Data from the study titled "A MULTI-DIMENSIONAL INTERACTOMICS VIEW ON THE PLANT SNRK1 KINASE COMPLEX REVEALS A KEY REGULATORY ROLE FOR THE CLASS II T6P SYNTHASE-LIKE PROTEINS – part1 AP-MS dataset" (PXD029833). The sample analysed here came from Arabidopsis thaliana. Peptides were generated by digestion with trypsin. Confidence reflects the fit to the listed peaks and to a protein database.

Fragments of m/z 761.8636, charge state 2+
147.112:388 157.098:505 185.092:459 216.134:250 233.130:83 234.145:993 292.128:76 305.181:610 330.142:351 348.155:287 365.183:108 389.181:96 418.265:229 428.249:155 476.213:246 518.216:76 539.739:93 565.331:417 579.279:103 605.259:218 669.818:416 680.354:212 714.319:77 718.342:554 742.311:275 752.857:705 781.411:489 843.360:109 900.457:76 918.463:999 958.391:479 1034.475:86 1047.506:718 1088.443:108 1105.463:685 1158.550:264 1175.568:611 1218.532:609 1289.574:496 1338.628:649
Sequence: SPYQEHTDFLASK
Posterior probability: 99%
Also possible: none in contention
Modified residues: none | Formula: C68H99N17O23 | Backbone bonds with an ion: 12 of 12 | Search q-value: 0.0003 | Observed mass: 1521.713 Da | Stretches of unproven order: none
Fragment annotation: 147.112 [y1], 157.098 [a2], 185.092 [b2], 216.134 [y2-H2O], 234.145 [y2], 292.128 [internal-YQ], 305.181 [y3], 330.142 [b3-H2O], 348.155 [b3], 389.181 [internal-PYQ], 418.265 [y4], 476.213 [b4], 565.331 [y5], 579.279 [y10-H2O^2+], 605.259 [b5], 669.818 [y11^2+], 680.354 [y6], 714.319 [a6], 718.342 [y12^2+], 742.311 [b6], 752.857 [precursor-H2O^2+], 781.411 [y7], 843.360 [b7], 900.457 [y8-H2O], 918.463 [y8], 958.391 [b8], 1047.506 [y9], 1105.463 [b9], 1158.550 [y10-NH3], 1175.568 [y10], 1218.532 [b10], 1289.574 [b11], 1338.628 [y11]